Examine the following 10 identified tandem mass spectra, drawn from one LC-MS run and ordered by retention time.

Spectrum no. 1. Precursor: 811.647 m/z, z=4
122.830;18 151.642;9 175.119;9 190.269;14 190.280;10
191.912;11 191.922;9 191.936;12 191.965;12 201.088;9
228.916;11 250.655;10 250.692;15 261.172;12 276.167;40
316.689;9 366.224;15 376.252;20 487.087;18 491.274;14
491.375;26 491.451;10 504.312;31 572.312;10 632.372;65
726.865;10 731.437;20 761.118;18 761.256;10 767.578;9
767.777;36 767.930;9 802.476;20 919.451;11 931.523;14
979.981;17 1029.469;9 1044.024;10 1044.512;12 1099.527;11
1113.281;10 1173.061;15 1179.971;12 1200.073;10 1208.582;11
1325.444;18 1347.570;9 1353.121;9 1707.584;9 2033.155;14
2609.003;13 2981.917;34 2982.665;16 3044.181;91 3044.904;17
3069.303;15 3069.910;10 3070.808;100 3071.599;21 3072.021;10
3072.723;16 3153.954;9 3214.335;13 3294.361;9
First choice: [TMTpro]-AQQVAEQQSQQEQGGTPPAPHS[Phospho]PFRR
P(correct): 0.85
Alternatives: anything else 0.15
Cleavages seen: 7 of 25
Peak identities: 175.119 [y(1)], 376.252 [b(1)], 504.312 [b(2)], 632.372 [b(3)], 731.437 [b(4)], 802.476 [b(5)], 931.523 [b(6)], 572.312 [y(10)-98^2], 979.981 [y(18)-98^2], 1044.024 [y(19)-98^2]

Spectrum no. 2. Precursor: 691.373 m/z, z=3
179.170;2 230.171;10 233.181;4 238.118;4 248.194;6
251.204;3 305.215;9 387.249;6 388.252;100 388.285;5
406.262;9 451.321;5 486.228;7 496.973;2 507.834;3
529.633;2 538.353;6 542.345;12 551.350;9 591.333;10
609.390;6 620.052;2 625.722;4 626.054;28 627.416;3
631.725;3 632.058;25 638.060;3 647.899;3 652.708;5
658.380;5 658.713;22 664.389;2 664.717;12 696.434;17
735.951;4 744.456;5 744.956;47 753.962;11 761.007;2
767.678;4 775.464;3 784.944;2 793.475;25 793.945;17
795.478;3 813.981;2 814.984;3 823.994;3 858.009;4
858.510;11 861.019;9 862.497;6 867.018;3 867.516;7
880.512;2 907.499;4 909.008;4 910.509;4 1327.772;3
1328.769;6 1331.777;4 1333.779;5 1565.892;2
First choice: [TMTpro]-T[Phospho]PPK[TMTpro]S[Phospho]PSASK[TMTpro]
P(correct): 0.99
Cleavages seen: 5 of 9
Peak identities: 451.321 [y(1)], 538.353 [y(2)], 609.390 [y(3)], 793.475 [y(5)], 793.945 [y(9)^2], 529.633 [y(9)^3], 486.228 [b(1)], 775.464 [y(5)-18], 862.497 [y(6)-98], 647.899 [y(7)-98^2], 744.956 [y(9)-98^2], 784.944 [y(9)-18^2], 507.834 [b(4)-98^2], 591.333 [b(5)-98^2], 658.713 [precursor-98^3], 627.416 [PPK[TMTpro] internal], 305.215 [cleaved tag]

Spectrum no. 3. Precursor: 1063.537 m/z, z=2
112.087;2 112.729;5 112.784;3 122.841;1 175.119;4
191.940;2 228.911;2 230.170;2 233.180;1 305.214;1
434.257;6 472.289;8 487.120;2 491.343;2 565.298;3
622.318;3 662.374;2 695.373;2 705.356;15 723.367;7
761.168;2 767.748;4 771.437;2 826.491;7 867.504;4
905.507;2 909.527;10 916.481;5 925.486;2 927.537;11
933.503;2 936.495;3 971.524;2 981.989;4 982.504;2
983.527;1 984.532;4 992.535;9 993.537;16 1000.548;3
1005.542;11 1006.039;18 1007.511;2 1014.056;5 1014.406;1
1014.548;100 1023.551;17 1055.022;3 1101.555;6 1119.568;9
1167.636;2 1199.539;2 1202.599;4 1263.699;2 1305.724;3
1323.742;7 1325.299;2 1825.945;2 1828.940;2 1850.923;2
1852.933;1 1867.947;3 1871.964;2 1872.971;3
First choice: [TMTpro]-EMGTPLADT[Phospho]PTRPVTR
P(correct): 0.95
Cleavages seen: 9 of 15
Peak identities: 175.119 [y(1)], 472.289 [y(4)], 826.491 [y(7)], 1007.511 [y(8)], 434.257 [b(1)], 565.298 [b(2)], 622.318 [b(3)], 723.367 [b(4)], 933.503 [b(6)], 1119.568 [b(8)], 909.527 [y(8)-98], 1305.724 [y(12)-98], 705.356 [b(4)-18], 1101.555 [b(8)-18], 1202.599 [b(9)-98], 695.373 [a(4)], 905.507 [a(6)], 1014.548 [precursor-98^2], 1055.022 [precursor-17^2], 112.087 [imm(R-17)], 305.214 [cleaved tag]

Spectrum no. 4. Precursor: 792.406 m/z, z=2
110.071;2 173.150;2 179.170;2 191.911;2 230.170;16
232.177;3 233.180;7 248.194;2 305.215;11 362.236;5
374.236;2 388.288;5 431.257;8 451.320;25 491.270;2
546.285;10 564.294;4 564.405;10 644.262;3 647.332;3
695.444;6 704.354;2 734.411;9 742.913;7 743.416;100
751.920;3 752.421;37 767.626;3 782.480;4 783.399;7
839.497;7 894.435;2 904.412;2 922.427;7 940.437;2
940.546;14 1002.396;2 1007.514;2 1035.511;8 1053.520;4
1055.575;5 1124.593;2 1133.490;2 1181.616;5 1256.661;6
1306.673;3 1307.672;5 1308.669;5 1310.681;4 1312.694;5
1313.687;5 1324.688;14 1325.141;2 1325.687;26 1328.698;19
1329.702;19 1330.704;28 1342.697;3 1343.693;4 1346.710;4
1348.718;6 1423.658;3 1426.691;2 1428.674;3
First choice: [TMTpro]-GS[Phospho]DTGSMLK[TMTpro]
P(correct): 0.99
Cleavages seen: 8 of 8
Peak identities: 451.320 [y(1)], 564.405 [y(2)], 695.444 [y(3)], 782.480 [y(4)], 839.497 [y(5)], 940.546 [y(6)], 1055.575 [y(7)], 362.236 [b(1)], 644.262 [b(3)], 1133.490 [b(8)], 1124.593 [y(8)-98], 431.257 [b(2)-98], 546.285 [b(3)-98], 647.332 [b(4)-98], 704.354 [b(5)-98], 922.427 [b(7)-98], 1002.396 [b(7)-18], 1035.511 [b(8)-98], 743.416 [precursor-98^2], 783.399 [precursor-18^2], 305.215 [cleaved tag]

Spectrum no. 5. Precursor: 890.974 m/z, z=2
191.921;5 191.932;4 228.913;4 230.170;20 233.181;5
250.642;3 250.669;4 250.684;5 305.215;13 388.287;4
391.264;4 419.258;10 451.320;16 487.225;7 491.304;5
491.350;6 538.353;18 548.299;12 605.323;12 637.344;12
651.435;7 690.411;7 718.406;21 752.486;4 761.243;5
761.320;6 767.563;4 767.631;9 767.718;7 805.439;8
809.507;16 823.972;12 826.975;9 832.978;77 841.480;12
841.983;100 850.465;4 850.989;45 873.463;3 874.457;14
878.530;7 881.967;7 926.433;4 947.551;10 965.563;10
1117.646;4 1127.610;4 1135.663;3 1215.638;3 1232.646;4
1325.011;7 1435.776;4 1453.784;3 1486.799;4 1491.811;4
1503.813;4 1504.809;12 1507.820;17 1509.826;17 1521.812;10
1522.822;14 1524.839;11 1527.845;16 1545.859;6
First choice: [TMTpro]-NEGLSS[Phospho]GTLSK[TMTpro]
P(correct): 0.99
Cleavages seen: 10 of 10
Peak identities: 451.320 [y(1)], 538.353 [y(2)], 651.435 [y(3)], 752.486 [y(4)], 809.507 [y(5)], 419.258 [b(1)], 548.299 [b(2)], 605.323 [b(3)], 718.406 [b(4)], 805.439 [b(5)], 878.530 [y(6)-98], 965.563 [y(7)-98], 1135.663 [y(9)-98], 1215.638 [y(9)-18], 874.457 [b(6)-98], 1232.646 [b(10)-98], 391.264 [a(1)], 690.411 [a(4)], 841.983 [precursor-98^2], 881.967 [precursor-18^2], 305.215 [cleaved tag]

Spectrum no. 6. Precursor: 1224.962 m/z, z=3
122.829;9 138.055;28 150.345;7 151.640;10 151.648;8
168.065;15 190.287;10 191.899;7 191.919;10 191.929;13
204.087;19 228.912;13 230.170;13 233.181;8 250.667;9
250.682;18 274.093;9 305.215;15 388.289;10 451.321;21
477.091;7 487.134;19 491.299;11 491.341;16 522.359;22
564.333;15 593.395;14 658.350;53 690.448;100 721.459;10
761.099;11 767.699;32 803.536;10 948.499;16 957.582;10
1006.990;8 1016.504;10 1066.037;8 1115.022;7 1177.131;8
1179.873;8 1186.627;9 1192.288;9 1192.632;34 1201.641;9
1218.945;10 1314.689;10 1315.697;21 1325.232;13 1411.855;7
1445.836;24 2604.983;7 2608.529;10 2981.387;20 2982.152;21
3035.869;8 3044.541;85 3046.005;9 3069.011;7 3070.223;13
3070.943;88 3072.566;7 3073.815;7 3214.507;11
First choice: [TMTpro]-SATPATDGRAT[Phospho]PATEESTVPATQSSALPAAK[TMTpro]
P(correct): 0.85
Alternatives: anything else 0.15
Cleavages seen: 8 of 30
Peak identities: 451.321 [y(1)], 522.359 [y(2)], 593.395 [y(3)], 690.448 [y(4)], 803.536 [y(5)], 1445.836 [y(12)], 564.333 [b(3)], 948.499 [b(7)], 1315.697 [b(11)-98], 658.350 [b(11)-98^2], 305.215 [cleaved tag]

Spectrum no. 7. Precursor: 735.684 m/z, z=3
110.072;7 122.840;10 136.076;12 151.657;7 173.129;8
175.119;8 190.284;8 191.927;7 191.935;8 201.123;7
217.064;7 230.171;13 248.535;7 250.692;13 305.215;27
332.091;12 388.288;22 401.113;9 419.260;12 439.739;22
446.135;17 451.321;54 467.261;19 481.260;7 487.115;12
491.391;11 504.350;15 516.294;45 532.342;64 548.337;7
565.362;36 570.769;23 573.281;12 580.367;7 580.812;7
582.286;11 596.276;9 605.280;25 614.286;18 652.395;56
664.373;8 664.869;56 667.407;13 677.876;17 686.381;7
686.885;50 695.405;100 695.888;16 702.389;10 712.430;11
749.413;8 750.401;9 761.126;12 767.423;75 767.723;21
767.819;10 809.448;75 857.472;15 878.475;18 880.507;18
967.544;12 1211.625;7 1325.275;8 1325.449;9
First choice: [TMTpro]-GGLYNS[Phospho]M[Oxidation]DSLDSNK[TMTpro]
P(correct): 0.99
Cleavages seen: 10 of 13
Peak identities: 451.321 [y(1)], 565.362 [y(2)], 652.395 [y(3)], 767.423 [y(4)], 880.507 [y(5)], 967.544 [y(6)], 419.260 [b(2)], 532.342 [b(3)], 695.405 [b(4)], 809.448 [b(5)], 548.337 [y(2)-17], 749.413 [y(4)-18], 750.401 [y(4)-17], 878.475 [b(6)-98], 504.350 [a(3)], 667.407 [a(4)], 173.129 [SL-28 internal], 201.123 [SL internal], 136.076 [imm(Y)], 305.215 [cleaved tag]

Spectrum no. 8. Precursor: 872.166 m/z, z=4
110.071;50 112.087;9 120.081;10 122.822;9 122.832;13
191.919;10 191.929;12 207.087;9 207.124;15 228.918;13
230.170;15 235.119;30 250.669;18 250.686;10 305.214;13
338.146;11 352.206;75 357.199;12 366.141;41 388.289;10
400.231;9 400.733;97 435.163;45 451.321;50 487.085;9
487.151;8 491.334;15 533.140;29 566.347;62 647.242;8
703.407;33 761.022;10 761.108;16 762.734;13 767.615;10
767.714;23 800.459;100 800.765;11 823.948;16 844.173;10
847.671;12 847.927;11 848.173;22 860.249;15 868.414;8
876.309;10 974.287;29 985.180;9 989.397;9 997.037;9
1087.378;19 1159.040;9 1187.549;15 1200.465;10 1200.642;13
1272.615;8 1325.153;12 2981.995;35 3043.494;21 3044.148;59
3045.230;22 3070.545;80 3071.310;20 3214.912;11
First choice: [Acetyl]-GEHS[Phospho]PDDNIIFFK[TMTpro]GEEDDLTPHDK[TMTpro]
P(correct): 0.99
Cleavages seen: 10 of 23
Peak identities: 451.321 [y(1)], 566.347 [y(2)], 703.407 [y(3)], 352.206 [y(3)^2], 800.459 [y(4)], 400.733 [y(4)^2], 762.734 [y(14)^3], 985.180 [y(20)^3], 366.141 [b(3)], 533.140 [b(4)], 860.249 [b(7)], 974.287 [b(8)], 1087.378 [b(9)], 1200.465 [b(10)], 435.163 [b(4)-98], 647.242 [b(6)-98], 876.309 [b(8)-98], 989.397 [b(9)-98], 1187.549 [b(18)-98^2], 338.146 [a(3)], 847.671 [precursor-98^4], 207.124 [PH-28 internal], 235.119 [PH internal], 110.071 [imm(H)], 120.081 [imm(F)], 305.214 [cleaved tag], 847.927 [precursor-98^4+i], 848.173 [precursor-98^4+2i]

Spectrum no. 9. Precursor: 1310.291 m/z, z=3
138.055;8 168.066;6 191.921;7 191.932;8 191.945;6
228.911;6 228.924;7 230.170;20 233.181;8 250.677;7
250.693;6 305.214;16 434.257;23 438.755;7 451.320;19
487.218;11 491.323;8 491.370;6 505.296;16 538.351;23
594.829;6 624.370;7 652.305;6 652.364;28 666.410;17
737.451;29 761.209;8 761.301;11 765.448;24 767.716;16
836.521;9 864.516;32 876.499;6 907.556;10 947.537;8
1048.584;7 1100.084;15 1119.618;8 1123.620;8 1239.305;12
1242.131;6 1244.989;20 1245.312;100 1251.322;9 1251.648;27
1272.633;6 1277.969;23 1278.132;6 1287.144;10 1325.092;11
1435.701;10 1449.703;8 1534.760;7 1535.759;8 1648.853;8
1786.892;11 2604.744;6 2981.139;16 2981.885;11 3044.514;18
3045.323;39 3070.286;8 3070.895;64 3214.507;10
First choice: [TMTpro]-EAFLVLS[Phospho]DEEDLS[Phospho]C[Carbamidomethyl]GK[TMTpro]DESEAVAQSK[TMTpro]
P(correct): 0.90
Alternatives: [TMTpro]-EAFLVLS[Phospho]DEEDLSC[Carbamidomethyl]GK[TMTpro]DES[Phospho]EAVAQSK[TMTpro] 0.05
These differ only in where the modification sits.
Cleavages seen: 12 of 25
Peak identities for the first candidate: 451.320 [y(1)], 538.351 [y(2)], 666.410 [y(3)], 737.451 [y(4)], 836.521 [y(5)], 907.556 [y(6)], 1123.620 [y(8)], 434.257 [b(1)], 505.296 [b(2)], 652.364 [b(3)], 765.448 [b(4)], 864.516 [b(5)], 1100.084 [y(15)-98^2], 1534.760 [b(11)-98], 624.370 [a(3)], 305.214 [cleaved tag], 1535.759 [b(11)-98+i]

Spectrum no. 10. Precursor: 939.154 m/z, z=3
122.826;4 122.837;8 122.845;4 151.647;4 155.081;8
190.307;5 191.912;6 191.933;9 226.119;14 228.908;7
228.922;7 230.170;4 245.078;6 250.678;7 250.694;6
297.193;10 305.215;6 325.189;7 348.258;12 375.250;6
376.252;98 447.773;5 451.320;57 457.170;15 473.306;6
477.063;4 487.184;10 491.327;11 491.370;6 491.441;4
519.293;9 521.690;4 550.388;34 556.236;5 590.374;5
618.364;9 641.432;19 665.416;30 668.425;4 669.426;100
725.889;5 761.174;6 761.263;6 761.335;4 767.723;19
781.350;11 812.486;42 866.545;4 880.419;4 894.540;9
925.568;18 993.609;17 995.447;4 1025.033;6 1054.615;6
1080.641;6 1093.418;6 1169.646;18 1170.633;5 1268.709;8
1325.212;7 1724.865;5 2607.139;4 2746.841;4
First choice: [TMTpro]-APPVPGAVSGGS[Phospho]GEVDELFDVK[TMTpro]
P(correct): 0.95
Cleavages seen: 14 of 21
Peak identities: 451.320 [y(1)], 550.388 [y(2)], 665.416 [y(3)], 812.486 [y(4)], 925.568 [y(5)], 1054.615 [y(6)], 1169.646 [y(7)], 1268.709 [y(8)], 376.252 [b(1)], 473.306 [b(2)], 669.426 [b(4)], 894.540 [b(7)], 993.609 [b(8)], 1080.641 [b(9)], 519.293 [y(6)-17^2], 1724.865 [y(14)-98], 1025.033 [y(18)-98^2], 348.258 [a(1)], 641.432 [a(4)], 866.545 [a(7)], 155.081 [PG internal], 226.119 [PGA internal], 245.078 [DE internal], 325.189 [VPGA internal], 305.215 [cleaved tag]

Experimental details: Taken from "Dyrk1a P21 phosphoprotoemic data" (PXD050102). Sample: Mus musculus. The sample: material: whole brain; time: postnatal day 21; extract: phosphopeptide immunoaffinity enrichment. Proteins were digested with trypsin. Instrument used: Orbitrap Fusion. Fragmentation used: HCD.